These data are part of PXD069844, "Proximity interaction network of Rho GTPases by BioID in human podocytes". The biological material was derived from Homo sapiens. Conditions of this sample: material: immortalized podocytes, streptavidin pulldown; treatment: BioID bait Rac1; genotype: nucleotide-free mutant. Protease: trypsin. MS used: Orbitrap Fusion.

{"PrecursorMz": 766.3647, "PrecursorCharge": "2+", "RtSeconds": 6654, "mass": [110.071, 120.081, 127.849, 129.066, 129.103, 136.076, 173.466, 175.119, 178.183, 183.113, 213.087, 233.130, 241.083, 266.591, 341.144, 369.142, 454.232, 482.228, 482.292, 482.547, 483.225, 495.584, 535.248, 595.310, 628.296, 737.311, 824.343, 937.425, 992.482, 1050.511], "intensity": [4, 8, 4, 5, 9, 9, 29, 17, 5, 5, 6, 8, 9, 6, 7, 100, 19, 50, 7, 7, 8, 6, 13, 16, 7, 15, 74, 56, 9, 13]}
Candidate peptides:
- [Gln->pyro-Glu]-QEQLLLSSDSASDR | 99%
Modifications: cyclisation to pyroglutamate on the N-terminus | Molecular formula: C62H102N18O27 | Intensity explained: 74% | Protein match: Rho guanine nucleotide exchange factor 16 (ARHGEF16, Q5VV41) | Protein positions: 595-608 | Organism: Homo sapiens | Measured neutral mass: 1530.715 Da
Peak identities: 175.119 = y1, 213.087 = a2, 241.083 = b2, 341.144 = a3, 369.142 = b3, 454.232 = a4, 482.228 = b4, 535.248 = y5, 595.310 = b5, 737.311 = y7, 824.343 = y8, 937.425 = y9, 1050.511 = y10